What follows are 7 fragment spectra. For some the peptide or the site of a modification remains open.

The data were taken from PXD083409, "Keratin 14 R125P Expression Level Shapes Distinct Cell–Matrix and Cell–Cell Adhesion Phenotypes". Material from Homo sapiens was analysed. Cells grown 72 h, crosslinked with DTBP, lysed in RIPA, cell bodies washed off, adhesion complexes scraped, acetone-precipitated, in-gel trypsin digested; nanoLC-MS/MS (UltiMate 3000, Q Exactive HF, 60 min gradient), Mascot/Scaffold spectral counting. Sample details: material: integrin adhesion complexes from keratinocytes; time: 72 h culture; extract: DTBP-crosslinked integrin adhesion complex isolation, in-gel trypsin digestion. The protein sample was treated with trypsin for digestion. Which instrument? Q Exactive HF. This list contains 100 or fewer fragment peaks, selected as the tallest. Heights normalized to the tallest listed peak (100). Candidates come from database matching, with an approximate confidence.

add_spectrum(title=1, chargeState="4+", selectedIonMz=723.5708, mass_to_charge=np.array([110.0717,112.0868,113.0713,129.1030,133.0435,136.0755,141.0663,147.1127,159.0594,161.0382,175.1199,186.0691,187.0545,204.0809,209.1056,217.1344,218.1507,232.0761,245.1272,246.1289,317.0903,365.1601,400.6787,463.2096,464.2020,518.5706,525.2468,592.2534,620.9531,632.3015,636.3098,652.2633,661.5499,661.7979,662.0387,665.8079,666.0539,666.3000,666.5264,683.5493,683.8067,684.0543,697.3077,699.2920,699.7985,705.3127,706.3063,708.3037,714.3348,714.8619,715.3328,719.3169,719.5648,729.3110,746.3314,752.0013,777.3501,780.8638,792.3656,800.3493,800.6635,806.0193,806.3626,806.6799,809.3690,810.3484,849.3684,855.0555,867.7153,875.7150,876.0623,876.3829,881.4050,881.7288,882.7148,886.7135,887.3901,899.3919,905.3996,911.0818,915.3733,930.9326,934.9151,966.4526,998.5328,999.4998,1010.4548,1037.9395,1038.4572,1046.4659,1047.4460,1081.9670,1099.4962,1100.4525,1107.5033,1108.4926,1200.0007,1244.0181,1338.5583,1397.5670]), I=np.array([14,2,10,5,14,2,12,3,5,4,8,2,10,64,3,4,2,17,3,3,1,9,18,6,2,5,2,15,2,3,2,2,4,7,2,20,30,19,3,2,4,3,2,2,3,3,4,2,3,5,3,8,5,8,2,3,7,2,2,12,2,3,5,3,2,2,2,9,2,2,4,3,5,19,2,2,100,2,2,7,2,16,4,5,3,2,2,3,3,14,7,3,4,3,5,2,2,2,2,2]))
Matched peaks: y1+ at 175.1199, y3+ at 463.2096, y4+ at 592.2534, y5+ at 729.3110, y5++ at 365.1601, y6+ at 800.3493, y6++ at 400.6787, y7+ at 915.3733, y9+ at 1100.4525, y12+ at 1397.5670, y12++ at 699.2920, y13++ at 777.3501, y13+++ at 518.5706, y15++ at 934.9151, y19+++ at 806.0193, y20+++ at 855.0555, y21+++ at 887.3901, y22+++ at 911.0818, b2+ at 232.0761, b10+ at 1338.5583, b17++ at 1046.4659, b18++ at 1081.9670, b20+++ at 810.3484, y19-NH3++ at 1200.0007, b17-NH3++ at 1037.9395, a1+ at 133.0435, a2+ at 204.0809, parent-NH3++++ at 719.3169, internal AH at 209.1056, internal PF-CO at 217.1344, internal PF at 245.1272, imm. H at 110.0717, imm. R-NH3 at 112.0868, imm. Y at 136.0755, y12++ isotope at 699.7985, parent-NH3++++ isotope at 719.5648
Best hit: C[Carbamidomethyl]APFYNNRPW[Dioxidation]RPAEGQDAHEC[Carbamidomethyl]QR
Estimated probability: 85%
Other possibilities: none
From protein: Laminin subunit beta-3 (LAMB3, Q13751); Organism: Homo sapiens

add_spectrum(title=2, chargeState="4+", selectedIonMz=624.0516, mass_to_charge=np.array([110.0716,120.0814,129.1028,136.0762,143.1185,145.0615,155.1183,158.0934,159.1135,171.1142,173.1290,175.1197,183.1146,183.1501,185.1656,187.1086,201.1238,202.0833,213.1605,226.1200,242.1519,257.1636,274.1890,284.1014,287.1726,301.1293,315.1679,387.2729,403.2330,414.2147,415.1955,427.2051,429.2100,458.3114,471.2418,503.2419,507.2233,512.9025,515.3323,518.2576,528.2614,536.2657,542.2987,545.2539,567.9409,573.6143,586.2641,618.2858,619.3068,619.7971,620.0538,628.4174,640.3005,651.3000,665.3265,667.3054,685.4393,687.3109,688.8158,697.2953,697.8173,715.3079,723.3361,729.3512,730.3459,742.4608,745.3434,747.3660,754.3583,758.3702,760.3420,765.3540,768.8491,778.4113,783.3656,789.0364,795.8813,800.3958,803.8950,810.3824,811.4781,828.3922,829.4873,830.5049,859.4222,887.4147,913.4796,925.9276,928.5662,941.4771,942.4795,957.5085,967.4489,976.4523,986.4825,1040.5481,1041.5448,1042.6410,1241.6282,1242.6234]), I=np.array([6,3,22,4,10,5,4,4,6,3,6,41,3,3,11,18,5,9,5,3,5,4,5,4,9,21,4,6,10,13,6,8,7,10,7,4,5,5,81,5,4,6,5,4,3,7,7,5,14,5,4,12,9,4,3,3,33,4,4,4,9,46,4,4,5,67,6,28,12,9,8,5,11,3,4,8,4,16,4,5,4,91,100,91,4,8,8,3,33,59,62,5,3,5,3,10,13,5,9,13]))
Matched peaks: y1+ at 175.1197, y3+ at 403.2330, y4+ at 518.2576, y5+ at 619.3068, y6+ at 747.3660, y8+ at 957.5085, y12++ at 697.8173, y13++ at 754.3583, y14++ at 803.8950, y16++ at 925.9276, y17++ at 976.4523, b4+ at 429.2100, b5+ at 542.2987, b7+ at 758.3702, b8+ at 887.4147, b9+ at 986.4825, b14++ at 768.8491, y1-NH3+ at 158.0934, y6-H2O+ at 729.3512, y6-NH3+ at 730.3459, y12-H2O++ at 688.8158, y17-H2O++ at 967.4489, b2-NH3+ at 183.1146, b14-NH3++ at 760.3420, a8+ at 859.4222, parent-NH3++++ at 619.7971, parent-NH3++++ isotope at 620.0538
Best hit: KANDITDEVLDGLNPIQTDVER and a calcium ion in place of two protons (+37.947 Da), position not fixed by the fragments
Estimated probability: 90%
Other possibilities: none
From protein: Laminin subunit alpha-3 (LAMA3, Q16787); Organism: Homo sapiens

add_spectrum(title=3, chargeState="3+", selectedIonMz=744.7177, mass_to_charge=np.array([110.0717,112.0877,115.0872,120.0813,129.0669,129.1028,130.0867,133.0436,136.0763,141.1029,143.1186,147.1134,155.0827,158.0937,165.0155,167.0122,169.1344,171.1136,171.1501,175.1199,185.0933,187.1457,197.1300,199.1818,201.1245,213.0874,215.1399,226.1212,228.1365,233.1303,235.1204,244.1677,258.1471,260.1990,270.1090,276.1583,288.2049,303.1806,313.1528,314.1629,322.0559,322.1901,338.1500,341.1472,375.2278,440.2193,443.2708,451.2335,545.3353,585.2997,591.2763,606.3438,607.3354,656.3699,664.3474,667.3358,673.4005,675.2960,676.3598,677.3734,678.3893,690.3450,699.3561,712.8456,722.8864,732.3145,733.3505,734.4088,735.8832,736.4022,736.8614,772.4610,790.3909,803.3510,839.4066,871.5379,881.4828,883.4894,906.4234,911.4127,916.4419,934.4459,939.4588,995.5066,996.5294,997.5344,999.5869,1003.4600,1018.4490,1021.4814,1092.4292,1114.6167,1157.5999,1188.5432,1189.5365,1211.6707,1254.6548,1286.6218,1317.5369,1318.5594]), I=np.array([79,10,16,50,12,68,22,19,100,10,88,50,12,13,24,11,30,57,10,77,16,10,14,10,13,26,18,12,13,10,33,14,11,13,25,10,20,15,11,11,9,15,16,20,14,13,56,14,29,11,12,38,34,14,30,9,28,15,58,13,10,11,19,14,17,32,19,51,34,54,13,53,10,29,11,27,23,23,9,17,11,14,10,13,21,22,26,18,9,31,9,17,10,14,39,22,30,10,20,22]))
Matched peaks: y1+ at 147.1134, y2+ at 276.1583, y3+ at 375.2278, y5+ at 545.3353, y6+ at 673.4005, y7+ at 772.4610, y8+ at 871.5379, y10+ at 999.5869, y11+ at 1114.6167, y12+ at 1211.6707, y12++ at 606.3438, b3+ at 322.1901, b4+ at 451.2335, b4++ at 226.1212, b6+ at 607.3354, b7+ at 664.3474, b9+ at 790.3909, b11+ at 934.4459, b12+ at 1021.4814, y1-H2O+ at 129.1028, y1-NH3+ at 130.0867, y2-H2O+ at 258.1471, y6-NH3+ at 656.3699, b11-H2O+ at 916.4419, b12-H2O+ at 1003.4600, internal GAV at 228.1365, internal PDG at 270.1090, internal PDGA at 341.1472, internal PDGAV at 440.2193, imm. H at 110.0717
Best hit: ALHEGVGS[Dehydrated]GSGSPDGAVVQGLVEK
Estimated probability: 45%
Other possibilities: ALHEGVGSGS[Dehydrated]GSPDGAVVQGLVEK (confidence 35%); ALHEGVGSGSGS[Dehydrated]PDGAVVQGLVEK (confidence 5%)
The peaks do not settle the modification site.
From protein: Laminin subunit gamma-2 (LAMC2, Q13753); Organism: Homo sapiens

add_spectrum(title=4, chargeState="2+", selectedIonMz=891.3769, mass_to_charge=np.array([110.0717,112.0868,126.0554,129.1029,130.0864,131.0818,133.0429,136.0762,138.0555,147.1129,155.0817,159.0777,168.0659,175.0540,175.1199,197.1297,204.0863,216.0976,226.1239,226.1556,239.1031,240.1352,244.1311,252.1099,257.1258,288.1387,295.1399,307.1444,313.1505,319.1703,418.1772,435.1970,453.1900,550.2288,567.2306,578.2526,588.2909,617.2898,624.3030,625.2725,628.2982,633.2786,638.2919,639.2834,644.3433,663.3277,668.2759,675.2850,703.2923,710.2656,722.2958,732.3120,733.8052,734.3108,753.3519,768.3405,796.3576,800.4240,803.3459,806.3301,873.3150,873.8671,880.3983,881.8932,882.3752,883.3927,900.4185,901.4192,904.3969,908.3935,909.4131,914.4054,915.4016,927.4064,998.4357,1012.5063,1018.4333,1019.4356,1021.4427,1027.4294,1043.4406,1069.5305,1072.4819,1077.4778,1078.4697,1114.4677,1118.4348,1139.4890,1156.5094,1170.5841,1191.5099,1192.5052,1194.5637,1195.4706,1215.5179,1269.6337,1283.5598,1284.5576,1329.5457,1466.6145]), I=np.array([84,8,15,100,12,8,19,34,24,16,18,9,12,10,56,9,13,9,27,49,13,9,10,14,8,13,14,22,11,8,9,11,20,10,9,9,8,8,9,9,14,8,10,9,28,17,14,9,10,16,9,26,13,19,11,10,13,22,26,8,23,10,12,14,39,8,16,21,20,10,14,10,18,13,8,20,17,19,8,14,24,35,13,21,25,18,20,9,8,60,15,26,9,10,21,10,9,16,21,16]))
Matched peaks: y1+ at 147.1129, y2+ at 307.1444, y3+ at 435.1970, y4+ at 550.2288, y5+ at 710.2656, y6+ at 873.3150, y8+ at 1043.4406, y9+ at 1114.4677, y10+ at 1215.5179, y11+ at 1329.5457, y12+ at 1466.6145, y12++ at 733.8052, b3+ at 453.1900, b4+ at 567.2306, b5+ at 668.2759, b8+ at 909.4131, b9+ at 1072.4819, y1-H2O+ at 129.1029, y1-NH3+ at 130.0864, y3-NH3+ at 418.1772, b6-NH3+ at 722.2958, a1+ at 175.0540, a2+ at 288.1387, parent-H2O++ at 882.3752, imm. H at 110.0717, imm. C(cam) at 133.0429, imm. Y at 136.0762, y12++ isotope at 734.3108
Best hit: [Acetyl]-C[Carbamidomethyl]IHNTAGIYC[Carbamidomethyl]DQC[Carbamidomethyl]K
Estimated probability: 85%
Other possibilities: none
From protein: Laminin subunit gamma-2 (LAMC2, Q13753); Organism: Homo sapiens

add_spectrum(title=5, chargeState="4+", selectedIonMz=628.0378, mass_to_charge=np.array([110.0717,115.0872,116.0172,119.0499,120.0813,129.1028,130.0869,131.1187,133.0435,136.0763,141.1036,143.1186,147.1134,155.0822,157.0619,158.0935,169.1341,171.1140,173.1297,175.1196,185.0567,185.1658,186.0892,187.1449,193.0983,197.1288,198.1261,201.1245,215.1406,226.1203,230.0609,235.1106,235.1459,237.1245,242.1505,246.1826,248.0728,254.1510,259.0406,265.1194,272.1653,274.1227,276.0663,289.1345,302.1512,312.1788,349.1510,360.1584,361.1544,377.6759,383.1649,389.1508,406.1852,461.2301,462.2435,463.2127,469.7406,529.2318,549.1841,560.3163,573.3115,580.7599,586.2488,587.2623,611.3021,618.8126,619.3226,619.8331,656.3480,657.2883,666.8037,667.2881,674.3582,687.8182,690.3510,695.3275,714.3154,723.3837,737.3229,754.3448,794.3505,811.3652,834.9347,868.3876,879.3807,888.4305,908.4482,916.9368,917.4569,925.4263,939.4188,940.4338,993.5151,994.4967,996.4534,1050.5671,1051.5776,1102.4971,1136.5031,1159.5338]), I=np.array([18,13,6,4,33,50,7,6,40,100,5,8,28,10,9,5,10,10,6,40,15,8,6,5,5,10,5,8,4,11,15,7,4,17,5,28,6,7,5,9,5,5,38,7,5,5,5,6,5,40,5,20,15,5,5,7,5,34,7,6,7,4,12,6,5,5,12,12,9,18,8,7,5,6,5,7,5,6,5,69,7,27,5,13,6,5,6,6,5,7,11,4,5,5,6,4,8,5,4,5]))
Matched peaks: y1+ at 175.1196, y2+ at 312.1788, y4+ at 529.2318, y4++ at 265.1194, y5+ at 657.2883, y6+ at 754.3448, y6++ at 377.6759, y7+ at 868.3876, y8+ at 939.4188, y9+ at 1102.4971, b2+ at 276.0663, b3+ at 389.1508, b4+ at 549.1841, y1-NH3+ at 158.0935, y6-NH3+ at 737.3229, b12-H2O++ at 695.3275, a1+ at 133.0435, a2+ at 248.0728, a3+ at 361.1544, internal GL-CO at 143.1186, internal PG at 155.0822, internal GL at 171.1140, internal AN at 186.0892, internal LT-CO at 187.1449, internal LT-H2O at 197.1288, internal PQ-CO at 198.1261, internal LT at 215.1406, internal PQ at 226.1203, internal YA at 235.1106, internal LC[Carbamidomethyl] at 274.1227, internal PGF at 302.1512, internal YAN at 349.1510, imm. H at 110.0717, imm. F at 120.0813, imm. Y at 136.0763
Best hit: C[Carbamidomethyl]DLC[Carbamidomethyl]K[Carbamidomethyl]PGFTGLTYANPQGC[Carbamidomethyl]HR
Estimated probability: 65%
Other possibilities: none

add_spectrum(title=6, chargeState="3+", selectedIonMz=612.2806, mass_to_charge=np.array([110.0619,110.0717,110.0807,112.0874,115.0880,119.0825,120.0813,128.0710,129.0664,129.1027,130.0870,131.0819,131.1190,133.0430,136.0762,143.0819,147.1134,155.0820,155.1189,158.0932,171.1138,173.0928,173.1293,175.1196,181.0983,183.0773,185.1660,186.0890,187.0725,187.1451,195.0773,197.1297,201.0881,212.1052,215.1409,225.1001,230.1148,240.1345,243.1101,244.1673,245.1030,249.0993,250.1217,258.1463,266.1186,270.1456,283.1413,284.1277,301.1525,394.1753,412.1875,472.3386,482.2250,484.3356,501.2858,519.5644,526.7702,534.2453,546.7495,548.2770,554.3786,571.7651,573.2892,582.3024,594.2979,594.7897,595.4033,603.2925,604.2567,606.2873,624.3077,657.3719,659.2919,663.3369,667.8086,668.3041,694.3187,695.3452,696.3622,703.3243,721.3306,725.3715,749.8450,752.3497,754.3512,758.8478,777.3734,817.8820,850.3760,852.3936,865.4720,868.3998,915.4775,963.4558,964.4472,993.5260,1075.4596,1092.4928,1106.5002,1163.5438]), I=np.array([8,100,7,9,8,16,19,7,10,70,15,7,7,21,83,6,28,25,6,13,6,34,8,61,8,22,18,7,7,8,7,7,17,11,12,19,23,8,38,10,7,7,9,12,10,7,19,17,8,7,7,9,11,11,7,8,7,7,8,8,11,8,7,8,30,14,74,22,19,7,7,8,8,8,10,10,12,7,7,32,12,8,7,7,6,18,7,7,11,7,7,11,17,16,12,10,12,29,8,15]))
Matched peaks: y2+ at 243.1101, y3++ at 186.0890, y4+ at 534.2453, y6+ at 777.3734, y8+ at 963.4558, y8++ at 482.2250, y9+ at 1092.4928, y9++ at 546.7495, y10++ at 603.2925, y11++ at 667.8086, y12++ at 703.3243, y14++ at 817.8820, b2+ at 201.0881, y2-H2O+ at 225.1001, y9-NH3+ at 1075.4596, y11-NH3++ at 659.2919, y12-H2O++ at 694.3187, y13-NH3++ at 758.8478, b2-H2O+ at 183.0773, b3-H2O+ at 284.1277, b4-H2O+ at 412.1875, a2+ at 173.0928, parent-H2O+++ at 606.2873, internal ATQ-H2O at 283.1413, internal ATQ at 301.1525, imm. H at 110.0717, imm. R-NH3 at 112.0874, imm. Y at 136.0762, y11++ isotope at 668.3041
Best hit: EATQAEIEADRSYQHS
Estimated probability: 99%
Other possibilities: none
From protein: Laminin subunit gamma-2 (LAMC2, Q13753); Organism: Homo sapiens

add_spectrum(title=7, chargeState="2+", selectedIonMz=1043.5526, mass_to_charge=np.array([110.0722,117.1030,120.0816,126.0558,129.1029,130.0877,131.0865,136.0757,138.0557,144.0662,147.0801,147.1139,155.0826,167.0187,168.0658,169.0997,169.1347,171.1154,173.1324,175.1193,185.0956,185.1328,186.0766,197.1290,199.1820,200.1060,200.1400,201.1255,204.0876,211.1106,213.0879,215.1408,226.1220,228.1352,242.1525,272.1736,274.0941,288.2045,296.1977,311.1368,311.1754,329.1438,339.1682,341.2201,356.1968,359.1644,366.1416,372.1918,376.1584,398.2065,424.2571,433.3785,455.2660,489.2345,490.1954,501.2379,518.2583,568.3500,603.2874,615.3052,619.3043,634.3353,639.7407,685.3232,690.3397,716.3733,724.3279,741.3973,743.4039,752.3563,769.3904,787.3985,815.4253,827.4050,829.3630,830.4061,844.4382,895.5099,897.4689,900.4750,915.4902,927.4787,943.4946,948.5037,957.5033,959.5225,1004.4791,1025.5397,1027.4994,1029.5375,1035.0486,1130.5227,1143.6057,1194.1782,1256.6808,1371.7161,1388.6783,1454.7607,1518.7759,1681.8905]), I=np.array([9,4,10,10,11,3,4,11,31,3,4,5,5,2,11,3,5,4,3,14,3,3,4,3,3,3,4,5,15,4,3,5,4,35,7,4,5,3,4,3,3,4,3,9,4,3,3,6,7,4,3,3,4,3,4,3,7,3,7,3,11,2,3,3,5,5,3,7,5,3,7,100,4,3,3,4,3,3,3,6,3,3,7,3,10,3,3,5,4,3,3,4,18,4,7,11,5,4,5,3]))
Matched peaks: y1+ at 147.1139, y4+ at 518.2583, y5+ at 619.3043, y6+ at 690.3397, y7+ at 787.3985, y8+ at 900.4750, y9+ at 957.5033, y11+ at 1143.6057, y12+ at 1256.6808, y13+ at 1371.7161, y14+ at 1518.7759, b2+ at 228.1352, b3+ at 341.2201, b4+ at 455.2660, b5+ at 568.3500, b7+ at 830.4061, b8+ at 943.4946, y1-H2O+ at 129.1029, y1-NH3+ at 130.0877, y3-H2O+ at 372.1918, y4-NH3+ at 501.2379, y7-H2O+ at 769.3904, y10-NH3+ at 1027.4994, y14-CH4SO+ at 1454.7607, y16-CH4SO+ at 1681.8905, b2-NH3+ at 211.1106, b9-NH3+ at 1025.5397, a2+ at 200.1400, parent-NH3++ at 1035.0486, internal PA at 169.0997, internal GI at 171.1154, internal QL at 242.1525, internal QLN at 356.1968, internal PATQ at 398.2065, internal NLM[Oxidation]D at 490.1954
Best hit: VQLNLM[Oxidation]DLVSGIPATQS[Formyl]QK
Estimated probability: 85%
Other possibilities: none
From protein: Laminin subunit beta-3 (LAMB3, Q13751); Organism: Homo sapiens